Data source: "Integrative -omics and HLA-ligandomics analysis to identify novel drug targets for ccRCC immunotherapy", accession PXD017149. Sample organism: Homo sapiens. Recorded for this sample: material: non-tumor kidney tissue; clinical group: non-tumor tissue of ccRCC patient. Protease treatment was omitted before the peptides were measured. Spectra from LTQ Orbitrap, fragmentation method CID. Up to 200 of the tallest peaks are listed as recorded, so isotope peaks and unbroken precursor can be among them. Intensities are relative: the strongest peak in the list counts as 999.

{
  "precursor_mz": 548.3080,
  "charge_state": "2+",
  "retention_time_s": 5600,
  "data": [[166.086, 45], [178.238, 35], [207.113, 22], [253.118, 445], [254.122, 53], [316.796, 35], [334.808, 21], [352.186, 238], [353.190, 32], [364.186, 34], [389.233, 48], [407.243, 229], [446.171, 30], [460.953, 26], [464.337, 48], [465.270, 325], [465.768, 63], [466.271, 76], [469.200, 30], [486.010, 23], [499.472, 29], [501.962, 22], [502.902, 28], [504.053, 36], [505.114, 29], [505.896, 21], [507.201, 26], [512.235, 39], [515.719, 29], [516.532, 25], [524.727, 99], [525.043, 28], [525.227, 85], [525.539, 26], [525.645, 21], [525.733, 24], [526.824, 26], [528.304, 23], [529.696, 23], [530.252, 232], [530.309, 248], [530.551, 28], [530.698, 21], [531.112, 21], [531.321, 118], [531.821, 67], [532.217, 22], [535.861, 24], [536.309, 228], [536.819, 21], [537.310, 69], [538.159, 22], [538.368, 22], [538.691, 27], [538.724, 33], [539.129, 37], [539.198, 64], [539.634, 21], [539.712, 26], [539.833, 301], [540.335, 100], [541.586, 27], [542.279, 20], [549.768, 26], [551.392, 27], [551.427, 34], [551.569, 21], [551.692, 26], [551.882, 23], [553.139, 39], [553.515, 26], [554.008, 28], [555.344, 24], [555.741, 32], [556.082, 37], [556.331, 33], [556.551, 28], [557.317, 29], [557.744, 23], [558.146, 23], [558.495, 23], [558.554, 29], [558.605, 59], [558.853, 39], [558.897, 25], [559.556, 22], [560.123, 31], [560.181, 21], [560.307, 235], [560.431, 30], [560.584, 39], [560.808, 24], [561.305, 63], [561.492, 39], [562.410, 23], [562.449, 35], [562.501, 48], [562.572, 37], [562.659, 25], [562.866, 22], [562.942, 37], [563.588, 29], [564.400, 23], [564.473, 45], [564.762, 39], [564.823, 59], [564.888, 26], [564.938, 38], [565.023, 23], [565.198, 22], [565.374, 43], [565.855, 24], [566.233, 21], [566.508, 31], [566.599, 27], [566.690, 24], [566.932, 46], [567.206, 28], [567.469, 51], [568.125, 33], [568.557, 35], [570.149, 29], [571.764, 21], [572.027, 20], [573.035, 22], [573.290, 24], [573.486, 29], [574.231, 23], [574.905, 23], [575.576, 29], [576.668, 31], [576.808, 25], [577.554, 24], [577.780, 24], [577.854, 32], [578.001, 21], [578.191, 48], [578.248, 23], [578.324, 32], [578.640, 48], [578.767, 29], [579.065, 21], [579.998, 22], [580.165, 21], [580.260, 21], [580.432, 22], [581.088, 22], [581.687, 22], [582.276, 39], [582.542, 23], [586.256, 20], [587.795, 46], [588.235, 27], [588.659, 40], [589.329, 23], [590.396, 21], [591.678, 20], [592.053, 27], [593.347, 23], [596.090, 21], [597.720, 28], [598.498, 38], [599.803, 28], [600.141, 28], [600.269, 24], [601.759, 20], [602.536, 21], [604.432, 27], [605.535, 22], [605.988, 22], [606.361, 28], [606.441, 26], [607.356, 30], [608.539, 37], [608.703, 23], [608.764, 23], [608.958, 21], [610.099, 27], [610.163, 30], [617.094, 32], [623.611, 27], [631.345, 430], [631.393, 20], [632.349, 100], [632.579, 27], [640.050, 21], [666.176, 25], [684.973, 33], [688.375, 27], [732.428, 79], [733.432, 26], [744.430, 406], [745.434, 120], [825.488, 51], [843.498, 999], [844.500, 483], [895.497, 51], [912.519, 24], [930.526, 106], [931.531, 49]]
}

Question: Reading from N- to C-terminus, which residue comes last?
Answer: It is phenylalanine (F).

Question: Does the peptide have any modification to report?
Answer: Negative.

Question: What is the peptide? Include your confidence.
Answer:
  TVYPVALVSF: 0.99

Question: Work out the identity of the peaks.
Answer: 166.086 y1 | 253.118 y2 | 254.122 y2 isotope | 352.186 y3 | 353.190 y3 isotope | 364.186 b3 | 465.270 y4 | 466.271 y4 isotope | 536.309 y5 | 537.310 y5 isotope | 560.307 b5 | 631.345 b6 | 632.349 b6 isotope | 732.428 y7 | 733.432 y7 isotope | 744.430 b7 | 745.434 b7 isotope | 825.488 b8-H2O | 843.498 b8 | 844.500 b8 isotope | 895.497 y8 | 912.519 b9-H2O | 930.526 b9 | 931.531 b9 isotope